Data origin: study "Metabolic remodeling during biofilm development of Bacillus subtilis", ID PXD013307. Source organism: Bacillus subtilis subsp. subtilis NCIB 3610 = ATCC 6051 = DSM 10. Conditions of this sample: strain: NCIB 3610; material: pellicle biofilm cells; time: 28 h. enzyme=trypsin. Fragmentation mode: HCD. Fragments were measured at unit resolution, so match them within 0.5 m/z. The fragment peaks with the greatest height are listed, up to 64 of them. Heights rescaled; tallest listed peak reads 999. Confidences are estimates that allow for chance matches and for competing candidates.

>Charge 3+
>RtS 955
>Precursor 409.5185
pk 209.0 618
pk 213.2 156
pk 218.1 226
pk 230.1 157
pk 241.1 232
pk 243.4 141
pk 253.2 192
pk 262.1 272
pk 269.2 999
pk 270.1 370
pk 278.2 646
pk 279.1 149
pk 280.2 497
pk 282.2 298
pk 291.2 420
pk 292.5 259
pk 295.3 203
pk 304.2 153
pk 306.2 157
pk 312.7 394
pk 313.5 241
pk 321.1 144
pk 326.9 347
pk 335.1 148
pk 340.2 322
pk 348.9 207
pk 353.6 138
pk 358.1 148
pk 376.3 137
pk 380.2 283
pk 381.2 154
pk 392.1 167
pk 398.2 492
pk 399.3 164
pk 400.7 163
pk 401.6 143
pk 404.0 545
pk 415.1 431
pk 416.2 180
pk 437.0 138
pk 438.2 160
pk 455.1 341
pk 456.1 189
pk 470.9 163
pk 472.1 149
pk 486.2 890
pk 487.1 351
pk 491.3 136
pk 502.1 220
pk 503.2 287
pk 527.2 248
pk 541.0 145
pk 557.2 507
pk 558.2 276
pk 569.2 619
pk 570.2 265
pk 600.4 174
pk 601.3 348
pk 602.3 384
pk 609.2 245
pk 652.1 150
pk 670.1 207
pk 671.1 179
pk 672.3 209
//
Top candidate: HMEGNTAAHMK, probability 0.99
Mods: none
Elemental formula: C49H79N17O16S2
Calculated monoisotopic mass: 1225.5332 Da
Precursor mass error: +0.4 ppm
Bond coverage: 7 of 10
Source protein: UPF0047 protein YugU (yugU, O05243)
Position in protein: 78-88
Precursor neutral mass: 1225.534 Da
Peak labels: 278.2 y2, 415.1 y3, 486.2 y4, 557.2 y5, 269.2 b2, 455.1 b4, 569.2 b5, 241.1 a2, 487.1 y4 13C, 570.2 b5 13C